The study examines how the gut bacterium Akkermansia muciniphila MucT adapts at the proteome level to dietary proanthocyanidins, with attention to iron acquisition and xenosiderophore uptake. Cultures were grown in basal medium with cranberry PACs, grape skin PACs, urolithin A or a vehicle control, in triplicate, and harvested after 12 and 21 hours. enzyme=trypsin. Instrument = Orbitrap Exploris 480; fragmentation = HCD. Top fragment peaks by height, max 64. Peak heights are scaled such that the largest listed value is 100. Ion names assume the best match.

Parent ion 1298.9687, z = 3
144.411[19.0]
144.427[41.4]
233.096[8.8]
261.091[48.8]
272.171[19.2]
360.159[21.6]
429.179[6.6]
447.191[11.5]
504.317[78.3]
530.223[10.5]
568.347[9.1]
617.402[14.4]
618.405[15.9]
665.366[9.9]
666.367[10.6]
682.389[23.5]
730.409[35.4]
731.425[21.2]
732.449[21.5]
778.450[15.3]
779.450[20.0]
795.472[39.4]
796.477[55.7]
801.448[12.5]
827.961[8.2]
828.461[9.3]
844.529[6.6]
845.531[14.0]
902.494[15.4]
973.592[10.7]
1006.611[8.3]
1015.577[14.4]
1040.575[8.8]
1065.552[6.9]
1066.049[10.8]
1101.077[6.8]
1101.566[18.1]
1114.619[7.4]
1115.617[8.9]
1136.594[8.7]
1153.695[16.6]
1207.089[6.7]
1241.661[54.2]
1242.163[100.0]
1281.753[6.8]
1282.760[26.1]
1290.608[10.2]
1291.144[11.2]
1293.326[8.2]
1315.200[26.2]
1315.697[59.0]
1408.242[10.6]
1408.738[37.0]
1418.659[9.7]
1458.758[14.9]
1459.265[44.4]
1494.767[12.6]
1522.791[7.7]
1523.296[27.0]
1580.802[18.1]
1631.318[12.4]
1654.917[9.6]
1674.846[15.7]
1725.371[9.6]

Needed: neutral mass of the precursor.
Using (m/z − 1.00728) × 3, the mass is 3893.884 Da.

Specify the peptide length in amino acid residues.
The peptide is 36 residues long.

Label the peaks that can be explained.
y5 = 504.32 | y7 +PE = 730.41 | y8 +A = 801.45 | y9 +T = 902.49 | y10 +I = 1015.58 | y14^2 = 779.45 | y15 +P = 1654.92 | y15^2 = 827.96 | y19^2 = 1065.55 | y20^2 +A = 1101.08 | y21^2 +A = 1136.59 | y23^2 +PL = 1241.66 | y24^2 +F = 1315.20 | y25^2 +W = 1408.24 | y26^2 +T = 1458.76 | y28^2 +GA = 1522.79 | b2 +ME = 261.09 | b3 +V = 360.16 | b4 +S = 447.19 | b4-H2O = 429.18 | b5-H2O = 530.22 | a2 = 233.10 | y15^2 iso1 = 828.46 | y19^2 iso1 = 1066.05 | y23^2 iso1 = 1242.16 | y24^2 iso1 = 1315.70 | y26^2 iso1 = 1459.27 | y28^2 iso1 = 1523.30

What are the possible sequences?
MEVSTSTDGATWFPLAATENMPKEWVITAPEGTKAK, 0.99

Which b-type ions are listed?
b2, b3 and b4.

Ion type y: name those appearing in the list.
y5, y7, y8, y9, y10, y14, y15, y19, y20, y21, y23, y24, y25, y26 and y28.